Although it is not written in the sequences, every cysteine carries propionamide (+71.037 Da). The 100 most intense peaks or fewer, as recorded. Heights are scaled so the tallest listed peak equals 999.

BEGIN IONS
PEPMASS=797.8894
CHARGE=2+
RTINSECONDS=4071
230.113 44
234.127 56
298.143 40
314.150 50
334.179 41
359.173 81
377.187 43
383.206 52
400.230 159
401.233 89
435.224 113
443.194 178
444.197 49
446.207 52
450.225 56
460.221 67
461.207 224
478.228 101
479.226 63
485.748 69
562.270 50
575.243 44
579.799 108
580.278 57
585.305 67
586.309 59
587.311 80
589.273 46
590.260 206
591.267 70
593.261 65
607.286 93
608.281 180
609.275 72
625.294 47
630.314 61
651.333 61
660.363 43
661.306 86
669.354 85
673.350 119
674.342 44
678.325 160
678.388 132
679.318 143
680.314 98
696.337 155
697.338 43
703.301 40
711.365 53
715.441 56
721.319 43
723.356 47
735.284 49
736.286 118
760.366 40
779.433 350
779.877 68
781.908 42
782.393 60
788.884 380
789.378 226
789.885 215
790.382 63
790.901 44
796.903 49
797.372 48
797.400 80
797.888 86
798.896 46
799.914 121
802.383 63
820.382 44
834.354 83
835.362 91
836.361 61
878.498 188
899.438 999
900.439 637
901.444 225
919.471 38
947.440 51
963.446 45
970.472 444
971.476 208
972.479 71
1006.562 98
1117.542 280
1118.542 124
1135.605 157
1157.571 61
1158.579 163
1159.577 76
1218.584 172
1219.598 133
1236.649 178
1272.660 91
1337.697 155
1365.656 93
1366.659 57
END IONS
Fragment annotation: 400.230 [y3 +PQR], 673.350 [y5 +SW], 802.383 [y6 +E], 899.438 [y7 +P], 450.225 [y7(2+)], 970.472 [y8 +A], 1117.542 [y9 +F], 1218.584 [y10 +T], 1365.656 [y11 +F], 230.113 [b2 +QT], 377.187 [b3 +F], 478.228 [b4 +T], 625.294 [b5 +F], 696.337 [b6 +A], 383.206 [y3-17], 359.173 [b3-18], 460.221 [b4-18], 461.207 [b4-17], 607.286 [b5-18], 678.325 [b6-18], 788.884 [parent-18(2+)], 797.888 [parent(2+)], 401.233 [y3 isotope], 697.338 [b6 isotope], 900.439 [y7 isotope], 901.444 [y7 2nd isotope], 971.476 [y8 isotope], 972.479 [y8 2nd isotope], 1118.542 [y9 isotope], 1219.598 [y10 isotope], 1366.659 [y11 isotope]
Best match: QTFTFAPESWPQR
Chance of being right: 99%
Close rivals: none found
Mods: none; Calculated monoisotopic mass: 1593.7576 Da; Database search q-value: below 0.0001; Taxon: Homo sapiens; Observed mass: 1593.764 Da; Order not fixed by the main ion series: Q1-T2, S9-W10, P11-R13

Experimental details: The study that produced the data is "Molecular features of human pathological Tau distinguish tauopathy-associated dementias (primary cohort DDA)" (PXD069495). The sample under study is from Homo sapiens. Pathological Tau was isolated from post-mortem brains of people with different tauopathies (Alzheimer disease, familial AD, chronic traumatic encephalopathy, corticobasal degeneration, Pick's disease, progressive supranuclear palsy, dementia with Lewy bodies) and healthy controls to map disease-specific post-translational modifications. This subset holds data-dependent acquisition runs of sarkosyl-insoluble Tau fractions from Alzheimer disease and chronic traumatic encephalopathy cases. Sample details: material: cerebral cortex; clinical group: chronic traumatic encephalopathy; extract: sarkosyl-insoluble fraction. Digestion: trypsin. Tandem mass spectra were obtained on timsTOF Pro.